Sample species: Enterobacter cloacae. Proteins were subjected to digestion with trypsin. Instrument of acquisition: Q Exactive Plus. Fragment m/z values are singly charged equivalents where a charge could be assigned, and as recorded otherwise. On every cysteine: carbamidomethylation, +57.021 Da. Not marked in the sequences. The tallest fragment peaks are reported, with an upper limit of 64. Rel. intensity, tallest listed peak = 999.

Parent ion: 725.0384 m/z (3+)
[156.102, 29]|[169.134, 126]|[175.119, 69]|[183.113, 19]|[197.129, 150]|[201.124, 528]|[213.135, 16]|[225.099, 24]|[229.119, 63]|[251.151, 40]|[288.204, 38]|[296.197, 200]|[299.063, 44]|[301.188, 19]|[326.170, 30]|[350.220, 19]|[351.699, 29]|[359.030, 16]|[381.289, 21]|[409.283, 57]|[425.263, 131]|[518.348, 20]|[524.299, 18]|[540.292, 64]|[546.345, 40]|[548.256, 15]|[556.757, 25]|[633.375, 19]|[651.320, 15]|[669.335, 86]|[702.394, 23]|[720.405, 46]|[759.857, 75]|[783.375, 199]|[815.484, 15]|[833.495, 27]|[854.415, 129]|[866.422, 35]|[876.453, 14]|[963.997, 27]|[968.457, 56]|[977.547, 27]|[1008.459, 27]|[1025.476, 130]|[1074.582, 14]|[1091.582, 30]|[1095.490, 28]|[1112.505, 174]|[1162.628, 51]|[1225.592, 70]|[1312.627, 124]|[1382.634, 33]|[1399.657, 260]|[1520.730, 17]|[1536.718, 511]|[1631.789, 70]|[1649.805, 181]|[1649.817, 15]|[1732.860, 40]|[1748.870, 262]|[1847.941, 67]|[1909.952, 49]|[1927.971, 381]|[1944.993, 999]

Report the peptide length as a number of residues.
20 residues.

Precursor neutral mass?
That works out to 2172.093 Da: (m/z − 1.00728) × 3.

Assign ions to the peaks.
175.119 [y1] | 288.204 [y2] | 425.263 [y3] | 213.135 [y3++] | 540.292 [y4] | 669.335 [y5] | 783.375 [y6] | 854.415 [y7] | 968.457 [y8] | 1025.476 [y9] | 1112.505 [y10] | 556.757 [y10++] | 1225.592 [y11] | 1312.627 [y12] | 1399.657 [y13] | 1536.718 [y14] | 1649.805 [y15] | 1847.941 [y17] | 1944.993 [y18] | 229.119 [b2] | 326.170 [b3] | 651.320 [y5-H2O] | 1008.459 [y9-NH3] | 1095.490 [y10-NH3] | 1382.634 [y13-NH3] | 759.857 [y14-H2O++] | 1631.789 [y15-H2O] | 1927.971 [y18-NH3] | 963.997 [y18-H2O++] | 866.422 [b17-NH3++] | 201.124 [a2] | 169.134 [int. PV-CO] | 197.129 [int. PV] | 225.099 [int. HS] | 251.151 [int. IH] | 296.197 [int. PVV] | 350.220 [int. VIH] | 409.283 [int. IPVV] | 546.345 [int. PVVIH] | 633.375 [int. PVVIHS]

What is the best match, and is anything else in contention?
- DIPVVIHSSLSGNANEDHIR (secure)

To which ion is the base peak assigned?
m/z 1944.993: y18, the last 18 residues (PVVIHSSLSGNANEDHIR), charge 1+.

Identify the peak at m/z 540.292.
m/z 540.292, ion y4, the last 4 residues (DHIR), charge 1+.

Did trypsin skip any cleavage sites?
No missed sites.

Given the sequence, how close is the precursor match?
Compared with the calculated m/z (725.0381), the error amounts to +0.5 ppm.